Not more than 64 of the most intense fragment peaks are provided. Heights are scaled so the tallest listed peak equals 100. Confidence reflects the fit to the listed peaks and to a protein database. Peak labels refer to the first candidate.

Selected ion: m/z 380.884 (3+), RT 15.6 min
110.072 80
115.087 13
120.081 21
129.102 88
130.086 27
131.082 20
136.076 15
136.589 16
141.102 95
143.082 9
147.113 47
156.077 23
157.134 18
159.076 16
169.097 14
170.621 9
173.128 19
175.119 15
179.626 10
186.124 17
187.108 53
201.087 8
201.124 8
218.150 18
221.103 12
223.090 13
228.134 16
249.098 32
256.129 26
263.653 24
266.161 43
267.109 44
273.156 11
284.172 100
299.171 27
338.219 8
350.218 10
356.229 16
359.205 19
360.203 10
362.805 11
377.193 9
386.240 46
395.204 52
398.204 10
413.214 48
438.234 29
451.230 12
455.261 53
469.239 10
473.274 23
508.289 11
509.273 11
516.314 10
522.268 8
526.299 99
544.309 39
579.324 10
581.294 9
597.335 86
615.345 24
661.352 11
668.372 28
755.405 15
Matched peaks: 147.113 y(1) +K, 284.172 y(2) +H, 413.214 y(3) +E, 526.299 y(4) +L, 263.653 y(4)^2, 597.335 y(5) +A, 299.171 y(5)^2, 668.372 y(6) +A, 755.405 y(7) +S, 273.156 b(2) +K[Carbamidomethyl]S, 386.240 b(3) +I, 473.274 b(4) +S, 544.309 b(5) +A, 615.345 b(6) +A, 129.102 y(1)-H2O, 130.086 y(1)-NH3, 266.161 y(2)-H2O, 395.204 y(3)-H2O, 508.289 y(4)-H2O, 509.273 y(4)-NH3, 579.324 y(5)-H2O, 256.129 b(2)-NH3, 455.261 b(4)-H2O, 228.134 b(4)-H2O^2, 516.314 a(5), 115.087 AA-CO internal, 131.082 SA-CO internal, 143.082 AA internal, 159.076 SA internal, 173.128 SI-CO internal, 201.124 SI internal, 249.098 EH-H2O internal, 267.109 EH internal, 451.230 ALEH internal, 110.072 imm(H)
Sequence: K[Carbamidomethyl]SISAALEHK [0.70] / [Carbamidomethyl]-KSISAALEHK [0.20]
The peaks do not settle the modification site.
Species: Homo sapiens; Neutral mass: 1139.630 Da

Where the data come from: Organisms in this study: Homo sapiens and Mycobacterium tuberculosis H37Rv. Sample conditions: material: exhaled breath condensate; extract: total protein, trypsin digest. Proteins were subjected to digestion with trypsin. Instrument | Q Exactive HF-X.